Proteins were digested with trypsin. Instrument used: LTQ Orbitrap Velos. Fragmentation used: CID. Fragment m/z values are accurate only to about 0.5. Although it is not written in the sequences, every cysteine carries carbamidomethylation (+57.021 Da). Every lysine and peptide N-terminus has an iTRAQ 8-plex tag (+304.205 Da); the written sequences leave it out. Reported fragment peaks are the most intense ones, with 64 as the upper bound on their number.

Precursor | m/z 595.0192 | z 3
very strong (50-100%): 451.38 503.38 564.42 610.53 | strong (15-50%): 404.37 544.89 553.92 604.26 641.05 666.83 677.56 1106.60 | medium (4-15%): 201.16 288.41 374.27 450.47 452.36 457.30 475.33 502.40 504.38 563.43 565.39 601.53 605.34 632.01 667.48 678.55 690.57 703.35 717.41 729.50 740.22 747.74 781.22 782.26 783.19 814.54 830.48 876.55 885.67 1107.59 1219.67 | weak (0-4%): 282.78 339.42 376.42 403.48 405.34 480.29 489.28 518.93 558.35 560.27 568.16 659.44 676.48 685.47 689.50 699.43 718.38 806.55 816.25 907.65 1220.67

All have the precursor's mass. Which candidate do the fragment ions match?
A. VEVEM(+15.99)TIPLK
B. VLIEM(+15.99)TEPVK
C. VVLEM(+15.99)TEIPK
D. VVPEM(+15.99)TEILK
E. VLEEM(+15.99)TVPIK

The peptide is VVPEM(+15.99)TEILK (D).

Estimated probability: 0.99
Fragment annotation: 451.38 y1+; 564.42 y2+; 282.78 y2++; 677.56 y3+; 339.42 y3++; 806.55 y4+; 907.65 y5+; 641.05 y8++; 690.57 y9++; 404.37 b1+; 503.38 b2+; 729.50 b4+; 876.55 b5+; 489.28 b6++; 1106.60 b7+; 553.92 b7++; 1219.67 b8+; 610.53 b8++; 666.83 b9++; 632.01 y8-H2O++; 480.29 b6-H2O++; 544.89 b7-H2O++; 601.53 b8-H2O++; 475.33 a2+; 405.34 b1+ M+1; 452.36 y1+ M+1; 504.38 b2+ M+1; 565.39 y2+ M+1; 678.55 y3+ M+1; 1107.59 b7+ M+1; 1220.67 b8+ M+1